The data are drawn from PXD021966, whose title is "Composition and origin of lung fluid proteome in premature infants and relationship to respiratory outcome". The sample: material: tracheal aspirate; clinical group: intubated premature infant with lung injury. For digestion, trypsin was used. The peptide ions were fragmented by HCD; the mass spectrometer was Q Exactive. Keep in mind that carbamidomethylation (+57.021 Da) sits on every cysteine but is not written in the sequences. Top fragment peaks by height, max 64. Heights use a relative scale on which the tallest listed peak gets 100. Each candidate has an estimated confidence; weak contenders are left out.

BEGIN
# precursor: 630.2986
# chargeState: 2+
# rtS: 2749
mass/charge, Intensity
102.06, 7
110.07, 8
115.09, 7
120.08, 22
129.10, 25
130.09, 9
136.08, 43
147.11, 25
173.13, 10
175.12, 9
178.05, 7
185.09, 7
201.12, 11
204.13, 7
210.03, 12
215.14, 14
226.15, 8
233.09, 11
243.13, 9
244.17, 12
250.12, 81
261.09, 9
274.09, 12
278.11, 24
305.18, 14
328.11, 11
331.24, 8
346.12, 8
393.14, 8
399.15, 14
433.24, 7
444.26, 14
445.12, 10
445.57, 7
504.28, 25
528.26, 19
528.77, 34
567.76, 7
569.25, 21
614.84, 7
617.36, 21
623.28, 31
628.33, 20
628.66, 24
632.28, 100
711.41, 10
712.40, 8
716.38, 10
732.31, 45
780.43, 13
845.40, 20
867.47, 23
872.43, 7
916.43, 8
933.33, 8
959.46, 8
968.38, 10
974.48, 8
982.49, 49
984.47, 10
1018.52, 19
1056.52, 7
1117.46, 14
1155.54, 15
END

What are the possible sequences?
NYDSYLAQTGK - 99%

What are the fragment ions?
129.10 y1-H2O, 130.09 y1-NH3, 136.08 Y immonium, 147.11 y1, 204.13 y2, 250.12 a2, 261.09 b2-NH3, 278.11 b2, 305.18 y3, 393.14 b3, 433.24 y4, 504.28 y5, 617.36 y6, 780.43 y7, 982.49 y9